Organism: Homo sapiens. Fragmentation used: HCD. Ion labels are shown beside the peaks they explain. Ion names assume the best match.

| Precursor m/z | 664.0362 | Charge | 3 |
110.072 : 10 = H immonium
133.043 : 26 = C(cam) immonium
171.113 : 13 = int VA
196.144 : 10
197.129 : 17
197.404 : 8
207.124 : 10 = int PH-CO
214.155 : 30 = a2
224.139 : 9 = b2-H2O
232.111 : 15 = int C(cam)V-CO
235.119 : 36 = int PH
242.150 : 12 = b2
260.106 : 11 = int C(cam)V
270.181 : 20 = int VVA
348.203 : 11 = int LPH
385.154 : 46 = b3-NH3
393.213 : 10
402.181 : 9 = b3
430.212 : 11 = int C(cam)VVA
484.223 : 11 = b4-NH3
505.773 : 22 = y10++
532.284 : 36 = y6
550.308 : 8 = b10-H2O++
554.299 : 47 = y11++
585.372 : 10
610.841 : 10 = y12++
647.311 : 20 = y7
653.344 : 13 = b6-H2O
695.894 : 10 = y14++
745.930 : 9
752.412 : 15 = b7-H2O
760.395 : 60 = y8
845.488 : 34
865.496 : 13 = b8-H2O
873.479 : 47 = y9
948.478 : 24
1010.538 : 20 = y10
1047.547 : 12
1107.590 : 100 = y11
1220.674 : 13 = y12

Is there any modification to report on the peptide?
Yes, specifically carbamidomethylation on C3.

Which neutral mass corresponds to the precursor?
By the relation M = (m/z − 1.00728) × 3, M is 1989.087 Da.

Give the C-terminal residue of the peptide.
Arginine, symbol R.

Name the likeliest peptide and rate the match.
QLC(cam)VVAVLPHILDTGAAGR [99%]

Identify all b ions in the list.
b2 and b3.

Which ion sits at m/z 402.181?
The peak at m/z 402.181 is the ion b3, which here means the first 3 residues (QLC), charge 1+.

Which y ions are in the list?
y6, y7, y8, y9, y10, y11, y12 and y14.

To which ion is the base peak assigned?
Assignment for m/z 1107.590: y11, i.e. the last 11 residues (PHILDTGAAGR), charge 1+.